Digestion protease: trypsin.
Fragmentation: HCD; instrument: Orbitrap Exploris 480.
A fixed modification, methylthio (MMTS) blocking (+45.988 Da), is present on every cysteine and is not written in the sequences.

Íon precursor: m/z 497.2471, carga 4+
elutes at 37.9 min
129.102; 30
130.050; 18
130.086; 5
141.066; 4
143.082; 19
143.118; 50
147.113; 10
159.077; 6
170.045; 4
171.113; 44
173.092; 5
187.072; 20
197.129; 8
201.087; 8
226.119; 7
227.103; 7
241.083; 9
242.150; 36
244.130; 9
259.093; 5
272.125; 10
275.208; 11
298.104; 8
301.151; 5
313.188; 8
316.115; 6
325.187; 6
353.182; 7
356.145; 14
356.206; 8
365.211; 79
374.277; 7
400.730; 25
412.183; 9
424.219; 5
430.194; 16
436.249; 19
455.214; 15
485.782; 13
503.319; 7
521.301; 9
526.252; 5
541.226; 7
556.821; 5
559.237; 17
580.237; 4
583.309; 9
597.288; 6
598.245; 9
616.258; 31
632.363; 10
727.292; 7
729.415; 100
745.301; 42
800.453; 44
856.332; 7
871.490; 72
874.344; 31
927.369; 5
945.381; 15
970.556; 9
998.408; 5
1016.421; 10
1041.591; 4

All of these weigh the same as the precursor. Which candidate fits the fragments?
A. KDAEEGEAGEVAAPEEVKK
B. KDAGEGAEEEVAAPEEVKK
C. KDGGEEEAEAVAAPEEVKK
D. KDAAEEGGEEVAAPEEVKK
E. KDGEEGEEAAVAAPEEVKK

Which one? E, KDGEEGEEAAVAAPEEVKK. Matched b and y ions by option: 15 for A, 15 for B, 21 for C, 15 for D and 25 for E.

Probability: 0.99
Interpreted peaks: 129.10: y1-H2O | 130.09: y1-NH3 | 143.08: internal-AA | 143.12: internal-AV-CO | 147.11: y1 | 159.08: internal-GE-CO | 171.11: internal-AV | 173.09: internal-EA-CO | 187.07: internal-GE | 201.09: internal-EA | 226.12: b2-H2O | 227.10: b2-NH3 | 241.08: internal-EE-H2O | 242.15: internal-AAV | 244.13: b2 | 259.09: internal-EE | 272.13: internal-EAA | 275.21: y2 | 298.10: internal-GEE-H2O | 301.15: b3 | 313.19: internal-AAVA | 316.12: internal-GEE | 356.15: internal-PEE | 356.21: y6-H2O++ | 365.21: y6++ | 374.28: y3 | 400.73: y7++ | 412.18: b4-H2O | 430.19: b4 | 436.25: y8++ | 455.21: internal-PEEV | 485.78: y9++ | 503.32: y4 | 521.30: y10++ | 541.23: b5-H2O | 556.82: y11++ | 559.24: b5 | 583.31: internal-PEEVK | 598.25: b6-H2O | 616.26: b6 | 632.36: y5 | 727.29: b7-H2O | 729.42: y6 | 745.30: b7 | 800.45: y7 | 856.33: b8-H2O | 871.49: y8 | 874.34: b8 | 927.37: b9-H2O | 945.38: b9 | 970.56: y9 | 998.41: b10-H2O | 1016.42: b10 | 1041.59: y10